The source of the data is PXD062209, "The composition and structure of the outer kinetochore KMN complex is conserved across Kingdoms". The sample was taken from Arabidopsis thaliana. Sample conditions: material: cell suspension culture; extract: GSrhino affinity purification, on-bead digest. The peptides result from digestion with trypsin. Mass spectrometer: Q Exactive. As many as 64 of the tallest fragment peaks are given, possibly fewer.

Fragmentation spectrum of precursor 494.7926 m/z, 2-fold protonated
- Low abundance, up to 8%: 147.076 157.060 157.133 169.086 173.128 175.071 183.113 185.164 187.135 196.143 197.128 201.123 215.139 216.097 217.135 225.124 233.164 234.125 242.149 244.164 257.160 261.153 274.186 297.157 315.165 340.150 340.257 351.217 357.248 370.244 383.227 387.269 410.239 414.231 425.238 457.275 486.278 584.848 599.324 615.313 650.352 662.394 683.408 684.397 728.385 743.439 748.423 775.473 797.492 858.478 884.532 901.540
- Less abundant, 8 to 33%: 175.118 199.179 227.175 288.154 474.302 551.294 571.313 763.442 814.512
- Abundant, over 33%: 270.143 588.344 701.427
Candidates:
1) SSLLNSLVR (confidence 99%)
PTMs: none
Elemental formula: C42H77N13O14
Calculated monoisotopic mass: 987.5713 Da
Precursor error: -0.7 ppm
Explained intensity: 79%
Bond coverage: 8 of 8
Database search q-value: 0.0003
Residues whose order the peaks leave open: none
Labelled peaks:
588.34,y5
701.43,y6
270.14,b3-H2O
814.51,y7
474.30,y4
199.18,internal LL-CO
175.12,y1
227.18,internal LL
571.31,y5-NH3
288.15,b3
175.07,b2
486.28,precursor-NH3++
387.27,y3
147.08,a2
173.13,internal SL-CO
684.40,y6-NH3
274.19,y2
201.12,internal SL
157.06,b2-H2O
315.17,internal LNS
351.22,y6++
901.54,y8
383.23,b4-H2O
257.16,y2-NH3
414.23,internal NSLV
183.11,internal SL-H2O
370.24,y3-NH3
457.28,y4-NH3